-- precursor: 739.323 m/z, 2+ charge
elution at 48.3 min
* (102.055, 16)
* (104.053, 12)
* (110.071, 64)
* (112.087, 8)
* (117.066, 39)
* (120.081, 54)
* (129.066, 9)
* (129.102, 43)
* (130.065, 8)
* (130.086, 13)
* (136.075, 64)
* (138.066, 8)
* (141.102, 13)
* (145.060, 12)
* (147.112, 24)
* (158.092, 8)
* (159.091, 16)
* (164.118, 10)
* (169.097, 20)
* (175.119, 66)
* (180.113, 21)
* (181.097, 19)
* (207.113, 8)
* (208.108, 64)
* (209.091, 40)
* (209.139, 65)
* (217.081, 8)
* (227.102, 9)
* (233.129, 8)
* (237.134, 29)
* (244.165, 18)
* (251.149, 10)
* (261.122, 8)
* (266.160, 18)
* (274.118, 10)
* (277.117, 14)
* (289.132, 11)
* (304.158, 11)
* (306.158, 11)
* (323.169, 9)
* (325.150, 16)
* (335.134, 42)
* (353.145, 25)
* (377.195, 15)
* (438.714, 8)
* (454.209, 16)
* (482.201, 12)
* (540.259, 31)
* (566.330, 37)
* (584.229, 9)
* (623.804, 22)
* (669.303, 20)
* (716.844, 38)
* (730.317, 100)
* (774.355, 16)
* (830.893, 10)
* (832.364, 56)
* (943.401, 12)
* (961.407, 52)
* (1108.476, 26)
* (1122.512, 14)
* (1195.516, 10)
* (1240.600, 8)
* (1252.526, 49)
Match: QPGSFEYEYAMR
Reliability: almost certain, 99%
Modifications: none | Monoisotopic mass: 1476.6344 Da | Explained intensity: 53% | Cleavages seen: 10 of 11 | Observed mass: 1476.631 Da | Stretches of unproven order: Q1-P2
Assigned peaks:
* 175.119 = y1
* 306.158 = y2
* 377.195 = y3
* 540.259 = y4
* 669.303 = y5
* 832.364 = y6
* 961.407 = y7
* 1108.476 = y8
* 1195.516 = y9
* 1252.526 = y10
* 158.092 = y1-17
* 289.132 = y2-17
* 943.401 = y7-18
* 208.108 = b2-18
* 209.091 = b2-17
* 353.145 = b4-17
* 730.317 = p-18^2
* 117.066 = int GS-28
* 145.060 = int GS
* 277.117 = int FE
* 102.055 = immonium E
* 104.053 = immonium M
* 112.087 = immonium R-17
* 120.081 = immonium F
* 136.075 = immonium Y

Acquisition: The sample comes from Homo sapiens. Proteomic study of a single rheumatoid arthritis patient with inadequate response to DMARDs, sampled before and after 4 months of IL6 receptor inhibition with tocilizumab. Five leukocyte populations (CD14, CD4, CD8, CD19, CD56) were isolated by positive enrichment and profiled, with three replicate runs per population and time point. The sample: clinical group: rheumatoid arthritis; material: CD8+ T cells; treatment: tocilizumab; time: 4 months; method: LC-MS/MS Q Exactive. Precursor fragmentation: HCD.